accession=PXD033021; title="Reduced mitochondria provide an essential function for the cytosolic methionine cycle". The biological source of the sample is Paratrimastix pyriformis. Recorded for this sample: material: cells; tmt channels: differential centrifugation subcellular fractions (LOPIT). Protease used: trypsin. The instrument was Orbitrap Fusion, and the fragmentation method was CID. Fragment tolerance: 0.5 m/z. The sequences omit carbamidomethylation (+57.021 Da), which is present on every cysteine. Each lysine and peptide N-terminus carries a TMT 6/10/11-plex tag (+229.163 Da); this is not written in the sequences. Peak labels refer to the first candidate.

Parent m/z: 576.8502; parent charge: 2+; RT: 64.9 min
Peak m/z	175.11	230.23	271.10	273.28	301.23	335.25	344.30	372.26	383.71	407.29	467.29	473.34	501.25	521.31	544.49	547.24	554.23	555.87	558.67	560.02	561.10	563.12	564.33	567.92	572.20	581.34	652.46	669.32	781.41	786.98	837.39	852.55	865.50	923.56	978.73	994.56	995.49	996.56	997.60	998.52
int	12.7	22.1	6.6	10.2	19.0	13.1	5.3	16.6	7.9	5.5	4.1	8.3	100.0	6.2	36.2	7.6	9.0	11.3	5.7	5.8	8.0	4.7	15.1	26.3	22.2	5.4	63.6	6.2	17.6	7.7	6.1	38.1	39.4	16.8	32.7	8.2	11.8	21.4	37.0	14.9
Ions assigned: y1 +R = 175.11, y5 = 581.34, y6 +A = 652.46, y7 +E = 781.41, y8 +A = 852.55, b1 +A = 301.23, b2 +A = 372.26, b3 +E = 501.25, b4 +A = 572.20, b5 +P = 669.32, b7 +PV = 865.50, b8 +I = 978.73, y2-NH3 = 271.10, y4-NH3 = 467.29, y5-NH3 = 564.33, b4-H2O = 554.23, a1 = 273.28, a2 = 344.30, a3 = 473.34, p-H2O++ = 567.92
Top hit: AAEAPPVIR (confidence 0.99)
Modified residues: only the fixed ones
Elemental formula: C49[13C]4H90N13[15N]O14
Calculated monoisotopic mass: 1151.6865 Da
Precursor mass error: -0.6 ppm
Bonds covered: 7 of 8
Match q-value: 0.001